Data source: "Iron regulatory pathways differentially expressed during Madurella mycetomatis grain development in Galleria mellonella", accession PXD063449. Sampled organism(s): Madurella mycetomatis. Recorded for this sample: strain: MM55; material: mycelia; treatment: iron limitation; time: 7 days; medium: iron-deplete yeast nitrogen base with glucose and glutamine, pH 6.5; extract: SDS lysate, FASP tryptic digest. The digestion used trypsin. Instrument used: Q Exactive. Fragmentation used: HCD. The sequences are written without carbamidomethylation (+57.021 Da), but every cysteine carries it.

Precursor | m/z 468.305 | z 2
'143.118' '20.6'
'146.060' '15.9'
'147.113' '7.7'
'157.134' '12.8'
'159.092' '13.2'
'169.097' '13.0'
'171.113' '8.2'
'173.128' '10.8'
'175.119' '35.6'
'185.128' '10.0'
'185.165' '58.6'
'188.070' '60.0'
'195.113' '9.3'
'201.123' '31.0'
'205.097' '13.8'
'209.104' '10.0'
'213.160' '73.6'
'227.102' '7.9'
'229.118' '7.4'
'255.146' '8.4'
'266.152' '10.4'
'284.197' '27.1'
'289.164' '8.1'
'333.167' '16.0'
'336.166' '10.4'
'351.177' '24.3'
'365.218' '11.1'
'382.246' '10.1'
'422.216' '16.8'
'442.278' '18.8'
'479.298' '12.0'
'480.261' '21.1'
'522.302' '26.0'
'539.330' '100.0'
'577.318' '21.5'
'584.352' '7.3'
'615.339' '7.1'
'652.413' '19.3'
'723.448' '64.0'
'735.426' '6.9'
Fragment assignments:
y1: 175.12
y4: 442.28
y5: 539.33
y6: 652.41
y7: 723.45
b2: 213.16
b3: 284.20
y5-NH3: 522.30
a2: 185.17
int(AV-CO): 143.12
int(LA-CO): 157.13
int(PA): 169.10
int(AV): 171.11
int(LA): 185.13
int(PP): 195.11
int(PPA): 266.15
int(PPAV): 365.22
Leading candidate: VLALPPAVR (confident, 99%)
Modifications: none | Chemical formula: C44H78N12O10 | Calculated monoisotopic mass: 934.5964 Da | Share of listed intensity explained: 60% | Bonds covered: 5 of 8 | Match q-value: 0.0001 | Observed mass: 934.595 Da